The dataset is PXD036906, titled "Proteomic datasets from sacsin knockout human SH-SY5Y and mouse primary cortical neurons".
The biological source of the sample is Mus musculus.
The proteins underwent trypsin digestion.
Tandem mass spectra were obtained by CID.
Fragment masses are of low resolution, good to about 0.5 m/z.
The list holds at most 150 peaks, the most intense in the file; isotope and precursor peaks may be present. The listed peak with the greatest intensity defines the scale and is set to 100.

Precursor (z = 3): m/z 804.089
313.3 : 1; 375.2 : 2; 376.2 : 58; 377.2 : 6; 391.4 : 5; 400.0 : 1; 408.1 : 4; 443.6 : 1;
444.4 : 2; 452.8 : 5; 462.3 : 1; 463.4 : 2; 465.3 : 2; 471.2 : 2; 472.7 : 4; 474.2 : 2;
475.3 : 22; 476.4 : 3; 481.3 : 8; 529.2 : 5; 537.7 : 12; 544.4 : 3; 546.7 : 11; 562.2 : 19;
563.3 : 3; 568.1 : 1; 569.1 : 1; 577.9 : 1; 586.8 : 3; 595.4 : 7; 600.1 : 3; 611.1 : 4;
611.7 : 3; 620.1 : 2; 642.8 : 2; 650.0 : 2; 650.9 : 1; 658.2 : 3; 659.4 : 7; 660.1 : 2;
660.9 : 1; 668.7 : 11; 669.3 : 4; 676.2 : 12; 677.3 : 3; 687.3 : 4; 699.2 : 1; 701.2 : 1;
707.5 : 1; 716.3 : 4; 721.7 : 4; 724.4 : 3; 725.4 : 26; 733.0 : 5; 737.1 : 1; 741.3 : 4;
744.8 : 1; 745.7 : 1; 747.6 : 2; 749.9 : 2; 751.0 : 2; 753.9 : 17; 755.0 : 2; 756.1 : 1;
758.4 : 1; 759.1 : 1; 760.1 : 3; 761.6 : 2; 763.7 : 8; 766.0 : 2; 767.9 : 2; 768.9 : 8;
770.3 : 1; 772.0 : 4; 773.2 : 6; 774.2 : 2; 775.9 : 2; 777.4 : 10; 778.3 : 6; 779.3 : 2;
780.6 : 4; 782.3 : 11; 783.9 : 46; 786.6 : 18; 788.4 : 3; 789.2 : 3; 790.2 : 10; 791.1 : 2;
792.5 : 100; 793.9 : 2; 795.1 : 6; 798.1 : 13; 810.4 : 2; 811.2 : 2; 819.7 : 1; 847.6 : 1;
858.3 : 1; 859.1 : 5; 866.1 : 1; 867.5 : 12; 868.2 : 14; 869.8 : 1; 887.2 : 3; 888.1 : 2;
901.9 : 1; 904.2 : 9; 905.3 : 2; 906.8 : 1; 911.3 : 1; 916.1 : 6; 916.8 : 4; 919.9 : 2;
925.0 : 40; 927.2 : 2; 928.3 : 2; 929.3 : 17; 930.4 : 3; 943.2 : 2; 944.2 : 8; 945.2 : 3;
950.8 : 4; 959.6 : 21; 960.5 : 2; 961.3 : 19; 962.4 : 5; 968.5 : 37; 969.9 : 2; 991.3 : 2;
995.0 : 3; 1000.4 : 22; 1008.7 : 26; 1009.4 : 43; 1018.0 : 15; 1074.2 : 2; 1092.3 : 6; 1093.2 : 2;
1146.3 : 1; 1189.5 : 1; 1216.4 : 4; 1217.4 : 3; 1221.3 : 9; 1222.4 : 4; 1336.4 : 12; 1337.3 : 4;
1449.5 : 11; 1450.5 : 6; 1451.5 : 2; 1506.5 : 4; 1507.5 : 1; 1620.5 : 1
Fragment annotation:
- 376.2: y1 +K(tmt)
- 475.3: y2 +V
- 562.2: y3 +S
- 676.2: y4 +N
- 790.2: y5 +N
- 904.2: y6 +N
- 961.3: y7 +G
- 537.7: y8^2+ +L
- 595.4: y9^2+ +D
- 741.3: y11^2+ +YE
- 600.1: b3 +(tmt)-LQE
- 687.3: b4 +S
- 929.3: b6 +IE
- 1092.3: b7 +Y
- 546.7: b7^2+
- 1221.3: b8 +E
- 1336.4: b9 +D
- 668.7: b9^2+
- 1449.5: b10 +L
- 725.4: b10^2+
- 1506.5: b11 +G
- 753.9: b11^2+
- 868.2: b13^2+ +NN
- 925.0: b14^2+ +N
- 968.5: b15^2+ +S
- 1018.0: b16^2+ +V
- 658.2: y4-H2O
- 944.2: y7-NH3
- 782.3: b5-H2O
- 959.6: b15-H2O^2+
- 1009.4: b16-H2O^2+ or b16-NH3^2+
- 798.1: precursor-H2O^3+
- 377.2: y1 isotope
- 476.4: y2 isotope
- 563.3: y3 isotope
- 677.3: y4 isotope
- 791.1: y5 isotope
- 905.3: y6 isotope
- 930.4: b6 isotope
- 945.2: y7-NH3 isotope
- 962.4: y7 isotope
- 1093.2: b7 isotope
- 1222.4: b8 isotope
- 1337.3: b9 isotope
- 1450.5: b10 isotope
- 1507.5: b11 isotope
Rank 1: (tmt)-LQESIEYEDLGNNNSVK(tmt) (prob. 0.99)
Modified residues: a TMT 6/10/11-plex tag on the N-terminus and a TMT 6/10/11-plex tag on K17
Formula: C98[13C]8H170N24[15N]2O37
Calculated monoisotopic mass: 2409.2429 Da
Matched intensity: 53%
Cleavages seen: 13 of 16
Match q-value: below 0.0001
Taxon: Mus musculus
Order taken from the database: L1-E3, I5-E6